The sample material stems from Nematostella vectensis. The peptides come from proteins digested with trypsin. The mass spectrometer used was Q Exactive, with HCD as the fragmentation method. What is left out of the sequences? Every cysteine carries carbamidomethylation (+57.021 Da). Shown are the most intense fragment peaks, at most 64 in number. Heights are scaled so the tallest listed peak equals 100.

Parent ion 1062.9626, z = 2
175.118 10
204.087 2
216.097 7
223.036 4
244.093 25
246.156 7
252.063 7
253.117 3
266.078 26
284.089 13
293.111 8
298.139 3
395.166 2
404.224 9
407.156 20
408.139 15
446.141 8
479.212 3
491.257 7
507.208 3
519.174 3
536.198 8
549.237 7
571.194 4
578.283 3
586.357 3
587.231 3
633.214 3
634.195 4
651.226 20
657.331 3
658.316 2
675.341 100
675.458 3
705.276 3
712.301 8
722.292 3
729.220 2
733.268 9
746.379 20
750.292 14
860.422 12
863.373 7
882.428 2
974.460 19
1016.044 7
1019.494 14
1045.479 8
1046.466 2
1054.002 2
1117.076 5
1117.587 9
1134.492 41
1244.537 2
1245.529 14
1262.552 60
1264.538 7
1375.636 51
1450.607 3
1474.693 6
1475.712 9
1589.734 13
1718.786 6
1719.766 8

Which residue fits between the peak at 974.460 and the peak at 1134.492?
Gap: 160.032 | Match: cysteine (C) with carbamidomethylation | Residue mass: 160.031

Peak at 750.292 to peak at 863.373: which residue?
Gap 113.081: leucine or isoleucine (L/I), residue mass 113.084.

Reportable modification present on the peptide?
No, nothing to report.

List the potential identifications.
NEYEDVIQCNNAPSSGTAR 0.99

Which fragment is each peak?
mz,ion
175.118,y_1+
216.097,a_2+
244.093,b_2+
246.156,y_2+
293.111,int(EY)
404.224,y_4+
407.156,b_3+
408.139,int(YED)
491.257,y_5+
507.208,int(YEDV)
519.174,b_4-NH3+
536.198,b_4+
578.283,y_6+
633.214,b_5-H2O+
634.195,b_5-NH3+
651.226,b_5+
657.331,y_7-H2O+
658.316,y_7-NH3+
675.341,y_7+
733.268,b_6-NH3+
746.379,y_8+
750.292,b_6+
860.422,y_9+
863.373,b_7+
974.460,y_10+
1134.492,y_11+
1244.537,y_12-H2O+
1245.529,y_12-NH3+
1262.552,y_12+
1375.636,y_13+
1474.693,y_14+
1589.734,y_15+
1718.786,y_16+